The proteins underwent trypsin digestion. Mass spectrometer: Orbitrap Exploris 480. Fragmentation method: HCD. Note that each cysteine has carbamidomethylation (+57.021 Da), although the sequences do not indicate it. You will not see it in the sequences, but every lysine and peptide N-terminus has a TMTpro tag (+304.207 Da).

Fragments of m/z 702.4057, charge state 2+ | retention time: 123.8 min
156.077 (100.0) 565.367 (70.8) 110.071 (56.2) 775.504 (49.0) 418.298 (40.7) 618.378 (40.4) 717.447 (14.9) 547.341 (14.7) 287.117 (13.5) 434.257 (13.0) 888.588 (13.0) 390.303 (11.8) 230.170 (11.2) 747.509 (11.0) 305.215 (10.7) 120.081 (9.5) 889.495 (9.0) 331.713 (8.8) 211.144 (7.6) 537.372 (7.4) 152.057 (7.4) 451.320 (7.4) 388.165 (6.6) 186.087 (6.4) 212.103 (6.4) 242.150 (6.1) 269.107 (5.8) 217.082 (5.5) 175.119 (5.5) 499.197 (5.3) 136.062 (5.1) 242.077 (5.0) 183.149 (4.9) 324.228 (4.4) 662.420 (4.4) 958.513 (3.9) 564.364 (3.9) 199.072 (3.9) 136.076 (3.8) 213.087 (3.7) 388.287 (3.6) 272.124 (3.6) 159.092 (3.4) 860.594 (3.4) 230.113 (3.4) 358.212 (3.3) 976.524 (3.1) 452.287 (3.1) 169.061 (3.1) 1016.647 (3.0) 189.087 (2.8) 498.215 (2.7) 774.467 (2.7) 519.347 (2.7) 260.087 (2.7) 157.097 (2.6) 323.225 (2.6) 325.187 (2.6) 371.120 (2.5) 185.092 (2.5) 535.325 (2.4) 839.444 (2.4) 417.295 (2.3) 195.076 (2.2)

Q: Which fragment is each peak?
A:
- 156.077: y1
- 287.117: y2
- 388.165: y3
- 839.444: y7
- 418.298: b1
- 565.367: b2
- 662.420: b3
- 775.504: b4
- 888.588: b5
- 1016.647: b6
- 269.107: y2-H2O
- 498.215: y4-H2O
- 499.197: y4-NH3
- 390.303: a1
- 537.372: a2
- 747.509: a4
- 860.594: a5
- 183.149: internal PL-CO
- 211.144: internal PL
- 212.103: internal QT-H2O
- 230.113: internal QT
- 242.150: internal IQ
- 324.228: internal PLI
- 358.212: internal FPL
- 452.287: internal PLIQ
- 110.071: H immonium
- 120.081: F immonium
- 305.215: whole tag

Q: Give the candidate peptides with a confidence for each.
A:
1. LFPLIQTMH - 0.99

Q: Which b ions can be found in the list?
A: b1, b2, b3, b4, b5 and b6.

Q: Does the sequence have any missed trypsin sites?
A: Zero missed sites.

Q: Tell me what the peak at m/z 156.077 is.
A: m/z 156.077 is due to y1, that is, the last residue (H), charge 1+.